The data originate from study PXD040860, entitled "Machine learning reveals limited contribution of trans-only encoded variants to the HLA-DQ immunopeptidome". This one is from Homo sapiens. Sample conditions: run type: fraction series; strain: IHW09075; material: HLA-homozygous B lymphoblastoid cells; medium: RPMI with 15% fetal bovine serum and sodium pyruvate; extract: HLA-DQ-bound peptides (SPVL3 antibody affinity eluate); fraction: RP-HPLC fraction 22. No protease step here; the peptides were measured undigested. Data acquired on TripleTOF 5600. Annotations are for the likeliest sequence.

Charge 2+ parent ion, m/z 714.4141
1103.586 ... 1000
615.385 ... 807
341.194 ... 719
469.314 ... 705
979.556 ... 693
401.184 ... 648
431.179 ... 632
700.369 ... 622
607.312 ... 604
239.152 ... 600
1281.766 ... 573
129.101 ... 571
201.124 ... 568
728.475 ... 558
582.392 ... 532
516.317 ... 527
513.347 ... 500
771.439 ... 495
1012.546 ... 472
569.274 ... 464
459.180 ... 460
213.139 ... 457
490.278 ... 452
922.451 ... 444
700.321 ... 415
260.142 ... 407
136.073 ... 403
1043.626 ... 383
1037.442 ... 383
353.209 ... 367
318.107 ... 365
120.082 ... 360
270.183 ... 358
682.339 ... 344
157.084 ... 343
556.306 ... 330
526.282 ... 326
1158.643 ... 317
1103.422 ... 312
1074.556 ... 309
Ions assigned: y4 (516.317), y5 (615.385), y6 (728.475), y9 (1043.626), y10 (1158.643), b3 (270.183), b7 (700.369), b12 (1281.766), b6-18 (569.274), b7-18 (682.339), a2 (129.101), int(LDSD) (431.179), int(IVQK) (469.314)
Proposed sequence: GVLDSDIIVQKIQ
Certainty: near certain
Modified residues: none | Elemental formula: C63H110N16O21 | Theoretical neutral mass: 1426.8031 Da | Precursor mass error: +7.4 ppm | Explained intensity: 35% | Bond coverage: 6 of 12 | Protein: Dyslexia-associated protein KIAA0319-like protein (KIAA0319L, Q8IZA0) | Location: 820-832 | Protein's organism: Homo sapiens | Residues the ladder does not order: G1-L3, S5-I7, Q10-I12